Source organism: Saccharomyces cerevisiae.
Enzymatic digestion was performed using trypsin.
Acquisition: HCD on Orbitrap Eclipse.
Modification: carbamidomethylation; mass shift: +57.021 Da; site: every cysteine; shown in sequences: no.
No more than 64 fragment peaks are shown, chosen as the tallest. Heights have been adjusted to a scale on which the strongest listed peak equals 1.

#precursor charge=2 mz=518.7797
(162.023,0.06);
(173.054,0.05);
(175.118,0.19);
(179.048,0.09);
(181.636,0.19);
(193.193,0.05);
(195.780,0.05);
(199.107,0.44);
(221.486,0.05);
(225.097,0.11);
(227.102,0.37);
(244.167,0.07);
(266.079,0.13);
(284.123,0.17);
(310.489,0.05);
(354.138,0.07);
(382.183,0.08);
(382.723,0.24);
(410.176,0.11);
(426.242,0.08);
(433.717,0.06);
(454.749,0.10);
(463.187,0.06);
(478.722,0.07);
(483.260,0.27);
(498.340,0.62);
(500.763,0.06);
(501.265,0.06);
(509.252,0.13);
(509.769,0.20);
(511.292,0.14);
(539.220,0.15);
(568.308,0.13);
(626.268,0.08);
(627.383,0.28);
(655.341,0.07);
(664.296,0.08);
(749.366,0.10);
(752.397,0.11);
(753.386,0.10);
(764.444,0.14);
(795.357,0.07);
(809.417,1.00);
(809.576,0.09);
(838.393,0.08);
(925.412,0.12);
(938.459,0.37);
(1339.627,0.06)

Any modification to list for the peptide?
Negative.

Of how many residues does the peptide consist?
10 residues in total.

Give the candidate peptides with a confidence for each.
AGGSHEPIIR
Reliability: 85%
Competing matches: AGGSHEPLIR (10%)

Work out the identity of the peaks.
175.118 y1
354.138 internal-SHE
382.183 a5
382.723 y6++
410.176 b5
426.242 y7++
454.749 y8++
483.260 y9++
498.340 y4
509.769 parent-H2O++
539.220 b6
627.383 y5
749.366 b8
764.444 y6

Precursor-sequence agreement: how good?
Referenced to the computed m/z of 518.7803, the error is -1.2 ppm.

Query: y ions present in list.
y1, y4, y5, y6, y7, y8 and y9.

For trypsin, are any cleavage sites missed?
None present.